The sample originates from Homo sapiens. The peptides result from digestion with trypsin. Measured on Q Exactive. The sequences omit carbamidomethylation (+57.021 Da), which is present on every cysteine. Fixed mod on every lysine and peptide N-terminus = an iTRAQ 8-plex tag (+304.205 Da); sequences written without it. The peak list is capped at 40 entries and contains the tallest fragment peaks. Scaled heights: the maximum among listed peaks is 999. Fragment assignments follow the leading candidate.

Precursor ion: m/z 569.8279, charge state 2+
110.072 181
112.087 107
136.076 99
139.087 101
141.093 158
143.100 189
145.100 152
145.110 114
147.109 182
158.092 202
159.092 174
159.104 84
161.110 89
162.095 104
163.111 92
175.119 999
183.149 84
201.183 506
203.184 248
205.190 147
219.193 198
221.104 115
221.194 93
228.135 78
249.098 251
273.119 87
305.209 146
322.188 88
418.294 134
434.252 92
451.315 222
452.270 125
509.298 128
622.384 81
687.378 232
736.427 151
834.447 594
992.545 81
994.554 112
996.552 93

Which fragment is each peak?
m/z 112.09: imm(R-NH3)
m/z 158.09: y1-NH3
m/z 175.12: y1
m/z 273.12: y2-NH3
m/z 305.21: whole tag
m/z 509.30: b2
m/z 622.38: b3
m/z 687.38: y6
m/z 736.43: b4

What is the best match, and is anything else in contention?
FGLNIDR
Certainty: 98%
Competing matches: -

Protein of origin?
NADH dehydrogenase [ubiquinone] iron-sulfur protein 5 (NDUFS5, O43920), residues 10 to 16.

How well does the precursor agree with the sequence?
With a calculated m/z of 569.8297, the error comes to -3.2 ppm.